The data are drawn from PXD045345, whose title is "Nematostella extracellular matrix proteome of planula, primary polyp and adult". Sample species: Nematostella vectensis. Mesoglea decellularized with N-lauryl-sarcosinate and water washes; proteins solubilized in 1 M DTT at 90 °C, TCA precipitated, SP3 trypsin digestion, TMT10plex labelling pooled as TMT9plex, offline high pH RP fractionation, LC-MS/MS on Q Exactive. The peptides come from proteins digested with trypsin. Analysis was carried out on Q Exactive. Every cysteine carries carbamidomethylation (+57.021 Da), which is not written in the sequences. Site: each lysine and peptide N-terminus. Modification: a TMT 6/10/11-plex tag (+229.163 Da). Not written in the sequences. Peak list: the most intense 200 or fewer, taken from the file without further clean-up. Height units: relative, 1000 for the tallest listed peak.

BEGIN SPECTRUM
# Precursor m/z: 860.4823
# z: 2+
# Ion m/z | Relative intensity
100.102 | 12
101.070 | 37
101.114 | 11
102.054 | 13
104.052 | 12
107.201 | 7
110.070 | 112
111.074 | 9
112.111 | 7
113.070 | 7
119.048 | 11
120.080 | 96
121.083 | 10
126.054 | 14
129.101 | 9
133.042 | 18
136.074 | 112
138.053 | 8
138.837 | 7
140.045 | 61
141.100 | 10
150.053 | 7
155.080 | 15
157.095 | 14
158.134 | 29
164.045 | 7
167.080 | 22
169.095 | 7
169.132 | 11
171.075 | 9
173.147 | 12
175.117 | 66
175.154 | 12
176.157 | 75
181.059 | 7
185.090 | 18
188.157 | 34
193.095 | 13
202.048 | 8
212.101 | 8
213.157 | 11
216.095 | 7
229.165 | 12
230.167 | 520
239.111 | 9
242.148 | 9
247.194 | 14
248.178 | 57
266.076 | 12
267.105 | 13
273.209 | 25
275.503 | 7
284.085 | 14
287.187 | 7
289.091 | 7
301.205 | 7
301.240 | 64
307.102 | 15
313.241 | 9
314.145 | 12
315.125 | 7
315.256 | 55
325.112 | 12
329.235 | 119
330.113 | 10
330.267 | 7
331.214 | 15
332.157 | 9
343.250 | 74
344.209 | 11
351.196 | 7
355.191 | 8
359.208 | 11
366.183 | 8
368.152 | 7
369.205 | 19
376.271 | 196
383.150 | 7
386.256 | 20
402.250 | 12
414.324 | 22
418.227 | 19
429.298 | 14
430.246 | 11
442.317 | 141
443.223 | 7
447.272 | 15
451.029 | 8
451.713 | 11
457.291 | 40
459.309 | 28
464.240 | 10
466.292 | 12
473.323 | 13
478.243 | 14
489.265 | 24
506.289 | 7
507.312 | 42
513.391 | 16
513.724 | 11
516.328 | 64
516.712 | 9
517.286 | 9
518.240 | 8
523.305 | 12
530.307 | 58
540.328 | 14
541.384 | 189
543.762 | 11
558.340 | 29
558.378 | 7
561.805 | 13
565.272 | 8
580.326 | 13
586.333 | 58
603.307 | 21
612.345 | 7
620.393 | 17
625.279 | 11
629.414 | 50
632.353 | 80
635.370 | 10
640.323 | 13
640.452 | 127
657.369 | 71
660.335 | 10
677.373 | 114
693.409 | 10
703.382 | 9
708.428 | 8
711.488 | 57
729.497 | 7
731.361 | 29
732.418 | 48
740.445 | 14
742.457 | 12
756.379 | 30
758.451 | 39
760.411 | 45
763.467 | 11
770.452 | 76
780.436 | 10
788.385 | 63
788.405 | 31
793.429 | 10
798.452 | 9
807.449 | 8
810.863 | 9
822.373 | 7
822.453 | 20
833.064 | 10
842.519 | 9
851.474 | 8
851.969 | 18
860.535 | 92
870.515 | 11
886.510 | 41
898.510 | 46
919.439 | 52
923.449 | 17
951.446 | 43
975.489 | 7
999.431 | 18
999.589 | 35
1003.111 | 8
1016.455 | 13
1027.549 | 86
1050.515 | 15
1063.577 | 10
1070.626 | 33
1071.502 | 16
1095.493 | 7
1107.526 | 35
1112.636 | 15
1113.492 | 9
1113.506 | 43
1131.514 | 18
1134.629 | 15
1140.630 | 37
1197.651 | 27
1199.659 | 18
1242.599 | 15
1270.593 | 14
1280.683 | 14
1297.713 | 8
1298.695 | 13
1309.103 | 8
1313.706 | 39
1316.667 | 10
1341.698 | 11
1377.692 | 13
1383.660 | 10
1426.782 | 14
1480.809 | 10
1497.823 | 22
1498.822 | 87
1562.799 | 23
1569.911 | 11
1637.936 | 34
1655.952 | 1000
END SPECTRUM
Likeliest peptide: LNEALQELGM[Oxidation]K
Probability: 0.99
Modifications: oxidation on M10; Formula: C69[13C]8H132N16[15N]2O23S; Theoretical neutral mass: 1718.9643 Da; Error: -8.3 ppm; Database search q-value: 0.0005; Protein match: Serpin domain-containing protein (NEMVEDRAFT_v1g122048, A7SKW7); Species: Nematostella vectensis; Measured neutral mass: 1718.950 Da; Order not shown by the fragments: none
Identified fragments:
101.070: immonium Q
102.054: immonium E
104.052: immonium M
230.167: whole tag
315.256: a1
343.250: b1
376.271: y1
429.298: a2
457.291: b2
459.309: y2-64
516.328: y3-64
523.305: y2
558.340: a3
580.326: y3
586.333: b3
629.414: y4-64
657.369: b4
693.409: y4
742.457: a5
758.451: y5-64
770.452: b5
822.453: y5
851.474: precursor-18^2+
851.969: precursor-17^2+
870.515: a6
886.510: y6-64
898.510: b6
999.589: y7-64
1027.549: b7
1070.626: y8-64
1112.636: a8
1134.629: y8
1140.630: b8
1197.651: b9
1280.683: b10-64
1313.706: y10-64